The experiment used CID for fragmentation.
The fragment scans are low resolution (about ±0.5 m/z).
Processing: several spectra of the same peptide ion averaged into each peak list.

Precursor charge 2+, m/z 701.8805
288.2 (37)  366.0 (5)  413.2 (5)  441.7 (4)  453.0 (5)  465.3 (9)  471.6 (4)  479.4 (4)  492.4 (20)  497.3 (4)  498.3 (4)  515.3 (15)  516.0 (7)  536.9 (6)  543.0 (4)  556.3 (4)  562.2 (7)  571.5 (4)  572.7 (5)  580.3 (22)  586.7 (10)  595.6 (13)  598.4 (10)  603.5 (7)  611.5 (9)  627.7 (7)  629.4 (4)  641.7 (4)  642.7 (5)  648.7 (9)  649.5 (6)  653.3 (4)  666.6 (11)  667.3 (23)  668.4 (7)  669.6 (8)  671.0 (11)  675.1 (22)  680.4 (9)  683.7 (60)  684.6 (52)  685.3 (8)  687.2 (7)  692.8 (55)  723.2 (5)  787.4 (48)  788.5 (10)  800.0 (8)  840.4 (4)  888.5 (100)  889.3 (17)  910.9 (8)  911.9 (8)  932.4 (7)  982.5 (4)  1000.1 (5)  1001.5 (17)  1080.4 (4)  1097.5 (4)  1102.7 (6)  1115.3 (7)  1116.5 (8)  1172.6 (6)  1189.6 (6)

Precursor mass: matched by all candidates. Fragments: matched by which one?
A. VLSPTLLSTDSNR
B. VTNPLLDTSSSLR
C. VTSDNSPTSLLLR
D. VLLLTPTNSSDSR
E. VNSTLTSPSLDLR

E - VNSTLTSPSLDLR. Matched b and y ion counts: 4 for A, 2 for B, 5 for C, 1 for D and 13 for E.

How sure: confident
Assigned peaks:
888.5,y8
692.8,precursor-H2O^2+
787.4,y7
288.2,y2
492.4,y9-H2O^2+
1001.5,y9
515.3,b5
595.6,y11^2+
598.4,b6-H2O
788.5,y7 isotope
685.3,b7-H2O
1172.6,y11-NH3
1189.6,y11
1102.7,y10
497.3,b5-H2O
982.5,b10-H2O
1097.5,b11-H2O